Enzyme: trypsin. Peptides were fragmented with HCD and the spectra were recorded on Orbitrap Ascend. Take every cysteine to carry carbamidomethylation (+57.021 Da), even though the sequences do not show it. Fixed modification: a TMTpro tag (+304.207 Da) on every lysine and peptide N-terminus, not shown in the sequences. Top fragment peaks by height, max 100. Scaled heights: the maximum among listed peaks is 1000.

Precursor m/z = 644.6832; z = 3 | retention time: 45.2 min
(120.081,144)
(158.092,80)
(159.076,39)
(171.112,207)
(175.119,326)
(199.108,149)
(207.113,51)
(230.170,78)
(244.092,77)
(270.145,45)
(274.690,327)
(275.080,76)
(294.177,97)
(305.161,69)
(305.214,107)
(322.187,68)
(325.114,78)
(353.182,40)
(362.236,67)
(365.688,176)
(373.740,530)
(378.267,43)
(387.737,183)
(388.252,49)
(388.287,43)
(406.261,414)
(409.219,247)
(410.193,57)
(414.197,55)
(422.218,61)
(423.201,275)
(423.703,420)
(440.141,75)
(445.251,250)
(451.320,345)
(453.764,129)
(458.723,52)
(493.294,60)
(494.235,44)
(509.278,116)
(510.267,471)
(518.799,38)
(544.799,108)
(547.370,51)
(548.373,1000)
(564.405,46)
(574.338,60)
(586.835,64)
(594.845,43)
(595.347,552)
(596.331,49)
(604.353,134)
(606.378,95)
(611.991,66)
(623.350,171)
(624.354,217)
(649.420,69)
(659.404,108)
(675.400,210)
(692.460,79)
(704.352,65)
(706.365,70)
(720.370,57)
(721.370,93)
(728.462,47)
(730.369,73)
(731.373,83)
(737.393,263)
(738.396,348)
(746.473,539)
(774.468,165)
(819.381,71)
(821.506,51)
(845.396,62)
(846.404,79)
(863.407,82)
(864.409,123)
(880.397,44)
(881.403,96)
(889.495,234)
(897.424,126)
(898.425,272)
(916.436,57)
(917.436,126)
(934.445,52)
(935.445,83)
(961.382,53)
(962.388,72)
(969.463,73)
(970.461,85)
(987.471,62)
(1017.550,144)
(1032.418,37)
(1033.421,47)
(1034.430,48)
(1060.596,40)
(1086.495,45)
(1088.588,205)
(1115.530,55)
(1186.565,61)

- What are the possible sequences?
    TSLS(ph)VDQAPTPK, high, 99%

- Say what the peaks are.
  int. APT 270.145
y(2)^2+ 274.690
cleaved tag 305.214
y(4)^2+ 373.740
a(1) 378.267
b(1) 406.261
int. VDQA 414.197
y(1) 451.320
b(2) 493.294
y(2) 548.373
b(3) 606.378
y(3) 649.420
b(4)-H3PO4 675.400
y(10)^2+ 720.370
y(4)-H2O 728.462
y(4) 746.473
b(5)-H3PO4 774.468
b(6)-H3PO4 889.495
b(6)-H2O 969.463
b(6)-H2O M+1 970.461
b(6) 987.471
b(7)-H3PO4 1017.550
y(7) 1060.596
b(8)-H3PO4 1088.588
b(7) 1115.530
b(8) 1186.565